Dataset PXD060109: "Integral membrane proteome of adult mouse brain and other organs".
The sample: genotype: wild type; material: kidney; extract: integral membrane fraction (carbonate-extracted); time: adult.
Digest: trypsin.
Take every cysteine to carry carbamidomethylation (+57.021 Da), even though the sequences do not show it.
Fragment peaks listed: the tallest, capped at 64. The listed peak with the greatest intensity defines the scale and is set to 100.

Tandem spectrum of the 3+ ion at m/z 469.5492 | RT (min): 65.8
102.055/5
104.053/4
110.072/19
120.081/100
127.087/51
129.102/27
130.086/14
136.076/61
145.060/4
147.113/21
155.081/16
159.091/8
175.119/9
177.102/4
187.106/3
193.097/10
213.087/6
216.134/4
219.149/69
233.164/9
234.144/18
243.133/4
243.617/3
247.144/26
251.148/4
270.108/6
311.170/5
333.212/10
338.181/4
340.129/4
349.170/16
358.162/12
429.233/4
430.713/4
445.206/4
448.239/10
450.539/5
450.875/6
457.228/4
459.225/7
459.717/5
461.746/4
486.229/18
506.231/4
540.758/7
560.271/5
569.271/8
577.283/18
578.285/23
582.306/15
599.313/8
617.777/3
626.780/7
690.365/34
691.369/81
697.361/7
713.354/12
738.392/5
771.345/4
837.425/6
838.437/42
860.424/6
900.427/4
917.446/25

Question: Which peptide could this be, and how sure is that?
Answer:
* GPN[+0.9840]GYGFNLHSDK 0.95

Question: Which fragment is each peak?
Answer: 110.072 is immonium H | 120.081 is immonium F | 127.087 is a2 | 129.102 is y1-H2O | 130.086 is y1-NH3 | 136.076 is immonium Y | 147.113 is y1 | 155.081 is b2 | 213.087 is internal-PN[+0.9840] | 243.617 is y4++ | 251.148 is internal-LH | 270.108 is b3 | 338.181 is internal-LHS | 349.170 is y3 | 430.713 is y7++ | 450.539 is y12+++ | 450.875 is y12+++ M+1 | 459.225 is y8++ | 486.229 is y4 | 540.758 is y9++ | 569.271 is y10++ | 599.313 is y5 | 617.777 is y11-H2O++ | 626.780 is y11++ | 713.354 is y6 | 860.424 is y7 | 900.427 is y8-NH3 | 917.446 is y8